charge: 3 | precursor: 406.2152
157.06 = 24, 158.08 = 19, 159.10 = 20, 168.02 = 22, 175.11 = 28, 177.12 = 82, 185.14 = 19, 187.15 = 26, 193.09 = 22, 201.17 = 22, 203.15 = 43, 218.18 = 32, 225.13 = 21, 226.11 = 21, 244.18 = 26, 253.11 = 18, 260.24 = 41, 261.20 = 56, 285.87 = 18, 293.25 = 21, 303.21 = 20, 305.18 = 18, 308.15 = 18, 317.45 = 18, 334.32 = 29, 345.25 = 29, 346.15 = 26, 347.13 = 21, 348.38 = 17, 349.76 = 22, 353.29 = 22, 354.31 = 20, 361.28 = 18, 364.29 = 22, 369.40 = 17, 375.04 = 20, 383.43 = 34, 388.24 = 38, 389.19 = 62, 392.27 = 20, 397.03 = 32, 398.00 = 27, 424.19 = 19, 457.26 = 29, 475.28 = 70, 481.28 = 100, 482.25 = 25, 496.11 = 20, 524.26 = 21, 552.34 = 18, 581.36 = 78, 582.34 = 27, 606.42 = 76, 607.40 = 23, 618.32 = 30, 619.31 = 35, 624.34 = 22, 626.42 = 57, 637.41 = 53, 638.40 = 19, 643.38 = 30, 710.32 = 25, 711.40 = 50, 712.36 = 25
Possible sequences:
- LIHSEGVGYNK: 0.99
Modified residues: none
Calculated monoisotopic mass: 1215.6248 Da
Precursor error: -0.8 ppm
Bonds covered: 6 of 10
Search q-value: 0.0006
Precursor neutral mass: 1215.624 Da
Explained peaks: y2 (261.20), b3 (364.29), y3 (424.19), y4 (481.28), y4 iso1 (482.25), y9^2+ (496.11), y10^2+ (552.34), y6 or b6 (637.41)

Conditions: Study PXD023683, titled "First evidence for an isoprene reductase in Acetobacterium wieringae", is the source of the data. Sample details: organism: enrichment culture (Acetobacterium wieringae and Comamonas sp.); material: cells; medium: H2/bicarbonate minimal medium; treatment: isoprene; time: 10 days. For digestion, trypsin was used. Acquisition: HCD on Orbitrap Fusion Lumos. Fragment tolerance: 0.5 m/z.